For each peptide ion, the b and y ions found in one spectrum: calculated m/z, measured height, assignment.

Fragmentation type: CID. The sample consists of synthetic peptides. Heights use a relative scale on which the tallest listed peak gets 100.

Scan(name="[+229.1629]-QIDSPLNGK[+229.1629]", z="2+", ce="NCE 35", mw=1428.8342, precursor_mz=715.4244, peaks={330.716: (5, "y4²⁺"), 358.229: (16, "b1"), 376.276: (12, "y1"), 433.297: (51, "y2"), 471.313: (11, "b2"), 536.814: (1, "y8²⁺"), 547.340: (6, "y3"), 586.340: (100, "b3"), 660.424: (4, "y4"), 673.372: (21, "b4"), 757.477: (13, "y5"), 770.425: (2, "b5"), 844.509: (64, "y6"), 883.509: (7, "b6"), 959.536: (11, "y7"), 997.552: (6, "b7"), 1054.573: (4, "b8"), 1072.620: (11, "y8")})

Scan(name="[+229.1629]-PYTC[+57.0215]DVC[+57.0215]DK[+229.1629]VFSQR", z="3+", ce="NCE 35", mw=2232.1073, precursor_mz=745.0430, peaks={390.210: (2, "y3"), 490.286: (4, "b2"), 497.306: (38, "y6²⁺"), 537.278: (5, "y4"), 554.819: (3, "y7²⁺"), 591.334: (3, "b3"), 634.835: (5, "y8²⁺"), 636.346: (5, "y5"), 684.369: (100, "y9²⁺"), 751.365: (1, "b4"), 799.391: (16, "b9²⁺"), 821.898: (3, "y11²⁺"), 848.926: (19, "b10²⁺"), 866.392: (50, "b5"), 872.421: (8, "y12²⁺"), 922.460: (14, "b11²⁺"), 953.953: (7, "y13²⁺"), 965.460: (9, "b6"), 993.604: (11, "y6"), 1030.005: (16, "b13²⁺"), 1108.631: (1, "y7"), 1125.491: (1, "b7"), 1240.518: (21, "b8"), 1268.662: (2, "y8"), 1367.730: (1, "y9")})

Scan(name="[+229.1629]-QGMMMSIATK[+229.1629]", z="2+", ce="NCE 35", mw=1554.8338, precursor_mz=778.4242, peaks={358.229: (45, "b1"), 376.276: (100, "y1"), 415.250: (38, "b2"), 477.323: (65, "y2"), 505.782: (3, "y7²⁺"), 546.291: (72, "b3"), 548.361: (100, "y3"), 571.303: (2, "y8²⁺"), 661.445: (40, "y4"), 677.331: (88, "b4"), 748.477: (98, "y5"), 808.372: (54, "b5"), 879.517: (68, "y6"), 895.404: (56, "b6"), 1008.488: (44, "b7"), 1010.558: (71, "y7"), 1079.525: (54, "b8"), 1141.598: (21, "y8"), 1180.573: (62, "b9"), 1198.620: (83, "y9")})

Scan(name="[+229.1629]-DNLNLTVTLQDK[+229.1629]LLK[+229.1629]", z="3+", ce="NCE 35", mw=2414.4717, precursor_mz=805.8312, peaks={345.197: (10, "b1"), 376.276: (33, "y1"), 459.240: (7, "b2"), 480.355: (100, "y4²⁺"), 489.360: (17, "y2"), 537.868: (11, "y5²⁺"), 572.324: (8, "b3"), 601.897: (10, "y6²⁺"), 602.444: (17, "y3"), 658.439: (11, "y7²⁺"), 686.367: (16, "b4"), 708.963: (13, "y8²⁺"), 758.497: (8, "y9²⁺"), 799.451: (23, "b5"), 865.563: (10, "y11²⁺"), 900.499: (8, "b6"), 907.525: (17, "b12²⁺"), 922.585: (18, "y12²⁺"), 959.702: (13, "y4"), 964.067: (18, "b13²⁺"), 979.127: (7, "y13²⁺"), 999.567: (12, "b7"), 1020.609: (40, "b14²⁺"), 1036.148: (22, "y14²⁺"), 1074.729: (12, "y5"), 1100.615: (6, "b8"), 1202.787: (12, "y6"), 1213.699: (2, "b9"), 1315.871: (4, "y7"), 1341.758: (6, "b10"), 1416.919: (4, "y8"), 1456.785: (29, "b11"), 1515.987: (1, "y9")})

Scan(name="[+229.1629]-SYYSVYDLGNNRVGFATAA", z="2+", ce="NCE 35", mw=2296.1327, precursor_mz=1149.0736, peaks={480.245: (8, "y5"), 643.329: (15, "b3"), 730.361: (18, "b4"), 784.397: (2, "y15²⁺"), 792.436: (4, "y8"), 827.913: (2, "y16²⁺"), 829.429: (20, "b5"), 831.410: (11, "b12²⁺"), 880.944: (8, "b13²⁺"), 906.479: (7, "y9"), 909.444: (5, "y17²⁺"), 982.989: (14, "b15²⁺"), 990.976: (2, "y18²⁺"), 992.493: (20, "b6"), 1018.507: (15, "b16²⁺"), 1020.522: (6, "y10"), 1069.031: (29, "b17²⁺"), 1077.544: (22, "y11"), 1104.550: (34, "b18²⁺"), 1107.520: (100, "b7"), 1190.628: (92, "y12"), 1220.604: (13, "b8"), 1277.625: (4, "b9"), 1305.655: (15, "y13"), 1391.668: (3, "b10"), 1468.718: (23, "y14"), 1505.711: (2, "b11"), 1567.786: (6, "y15"), 1654.818: (16, "y16"), 1661.812: (2, "b12"), 1760.880: (1, "b13"), 1817.882: (7, "y17"), 1980.945: (4, "y18")})

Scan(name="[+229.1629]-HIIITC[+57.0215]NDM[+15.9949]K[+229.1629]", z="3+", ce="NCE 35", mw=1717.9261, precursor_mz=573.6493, peaks={240.660: (1, "b2²⁺"), 262.159: (7, "y2²⁺"), 297.202: (5, "b3²⁺"), 319.673: (5, "y3²⁺"), 353.744: (17, "b4²⁺"), 367.229: (4, "b1"), 376.276: (46, "y1"), 404.268: (13, "b5²⁺"), 456.709: (31, "y5²⁺"), 480.313: (12, "b2"), 484.283: (12, "b6²⁺"), 507.233: (100, "y6²⁺"), 523.311: (27, "y2"), 541.305: (33, "b7²⁺"), 563.775: (27, "y7²⁺"), 593.397: (33, "b3"), 598.818: (39, "b8²⁺"), 620.317: (8, "y8²⁺"), 638.338: (23, "y3"), 672.336: (22, "b9²⁺"), 676.859: (2, "y9²⁺"), 706.481: (49, "b4"), 752.381: (22, "y4"), 807.529: (23, "b5"), 912.412: (8, "y5"), 967.560: (6, "b6"), 1013.459: (10, "y6"), 1081.603: (1, "b7")})

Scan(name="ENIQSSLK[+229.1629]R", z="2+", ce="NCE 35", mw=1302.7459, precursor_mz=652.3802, peaks={244.093: (7, "b2"), 357.177: (3, "b3"), 366.750: (5, "y4²⁺"), 410.266: (5, "y5²⁺"), 474.295: (15, "y6²⁺"), 485.235: (2, "b4"), 530.837: (23, "y7²⁺"), 532.377: (11, "y2"), 565.324: (11, "b8²⁺"), 572.267: (5, "b5"), 587.859: (100, "y8²⁺"), 645.461: (15, "y3"), 659.299: (2, "b6"), 732.493: (7, "y4"), 772.384: (4, "b7"), 819.525: (16, "y5"), 947.584: (10, "y6"), 1060.668: (3, "y7"), 1129.641: (24, "b8")})

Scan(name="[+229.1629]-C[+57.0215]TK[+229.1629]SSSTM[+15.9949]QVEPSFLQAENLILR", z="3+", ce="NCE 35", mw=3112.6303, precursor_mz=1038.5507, peaks={401.287: (3, "y3"), 555.305: (3, "b6²⁺"), 605.829: (9, "b7²⁺"), 628.414: (9, "y5"), 679.346: (9, "b8²⁺"), 700.898: (11, "y12²⁺"), 743.376: (23, "b9²⁺"), 757.457: (6, "y6"), 792.910: (37, "b10²⁺"), 814.954: (3, "y14²⁺"), 828.494: (14, "y7"), 848.506: (6, "b3"), 857.431: (74, "b11²⁺"), 905.958: (6, "b12²⁺"), 935.538: (3, "b4"), 949.474: (9, "b13²⁺"), 952.501: (3, "y16²⁺"), 956.552: (20, "y8"), 1003.025: (43, "y17²⁺"), 1022.570: (9, "b5"), 1069.636: (11, "y9"), 1079.550: (9, "b15²⁺"), 1109.603: (3, "b6"), 1143.579: (6, "b16²⁺"), 1179.098: (3, "b17²⁺"), 1210.650: (3, "b7"), 1216.705: (9, "y10"), 1243.619: (11, "b18²⁺"), 1300.641: (6, "b19²⁺"), 1303.737: (6, "y11"), 1357.182: (3, "b20²⁺"), 1357.686: (6, "b8"), 1362.726: (3, "y22²⁺"), 1400.790: (100, "y12"), 1413.724: (6, "b21²⁺"), 1470.267: (6, "b22²⁺"), 1529.832: (34, "y13"), 1584.813: (3, "b10"), 1628.901: (9, "y14"), 1713.855: (9, "b11")})

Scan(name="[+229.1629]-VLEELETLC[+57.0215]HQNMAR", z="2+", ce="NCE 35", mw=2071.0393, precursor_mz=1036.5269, peaks={329.239: (32, "b1"), 377.197: (42, "y3"), 442.323: (29, "b2"), 491.239: (32, "y4"), 515.240: (1, "y8²⁺"), 565.763: (10, "y9²⁺"), 571.365: (71, "b3"), 619.298: (9, "y5"), 630.285: (1, "y10²⁺"), 686.827: (10, "y11²⁺"), 700.408: (78, "b4"), 727.382: (4, "b10²⁺"), 751.348: (9, "y12²⁺"), 756.357: (48, "y6"), 791.411: (96, "b11²⁺"), 813.492: (62, "b5"), 815.869: (3, "y13²⁺"), 848.432: (33, "b12²⁺"), 872.411: (46, "y14²⁺"), 913.953: (32, "b13²⁺"), 916.388: (78, "y7"), 942.535: (100, "b6"), 949.471: (29, "b14²⁺"), 1029.472: (20, "y8"), 1043.582: (28, "b7"), 1130.519: (81, "y9"), 1156.666: (22, "b8"), 1259.562: (67, "y10"), 1316.697: (28, "b9"), 1372.646: (62, "y11"), 1453.756: (12, "b10"), 1501.689: (26, "y12"), 1581.814: (14, "b11"), 1630.731: (22, "y13"), 1695.857: (13, "b12"), 1743.815: (38, "y14"), 1826.898: (4, "b13"), 1897.935: (20, "b14")})

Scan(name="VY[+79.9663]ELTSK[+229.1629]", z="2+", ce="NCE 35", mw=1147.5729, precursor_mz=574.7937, peaks={343.105: (36, "b2"), 376.276: (51, "y1"), 463.308: (100, "y2"), 472.148: (77, "b3"), 525.260: (10, "y6²⁺"), 564.355: (86, "y3"), 585.232: (34, "b4"), 677.440: (35, "y4"), 686.280: (30, "b5"), 773.312: (10, "b6"), 806.482: (38, "y5"), 1049.512: (2, "y6")})

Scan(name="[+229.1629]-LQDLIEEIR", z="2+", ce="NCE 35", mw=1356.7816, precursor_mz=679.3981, peaks={288.203: (59, "y2"), 343.254: (13, "b1"), 417.246: (16, "y3"), 471.313: (10, "b2"), 546.288: (4, "y4"), 586.340: (100, "b3"), 659.372: (6, "y5"), 699.424: (21, "b4"), 772.456: (83, "y6"), 812.508: (25, "b5"), 887.483: (9, "y7"), 941.551: (31, "b6"), 1015.542: (16, "y8"), 1070.593: (75, "b7"), 1183.677: (11, "b8")})

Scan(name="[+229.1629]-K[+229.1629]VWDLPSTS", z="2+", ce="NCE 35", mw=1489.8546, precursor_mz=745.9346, peaks={294.130: (1, "y3"), 391.182: (9, "y4"), 494.305: (100, "b4²⁺"), 504.266: (8, "y5"), 550.847: (37, "b5²⁺"), 587.428: (6, "b1"), 599.373: (11, "b6²⁺"), 642.889: (16, "b7²⁺"), 686.497: (4, "b2"), 693.413: (19, "b8²⁺"), 872.576: (3, "b3"), 987.603: (22, "b4"), 1100.687: (24, "b5")})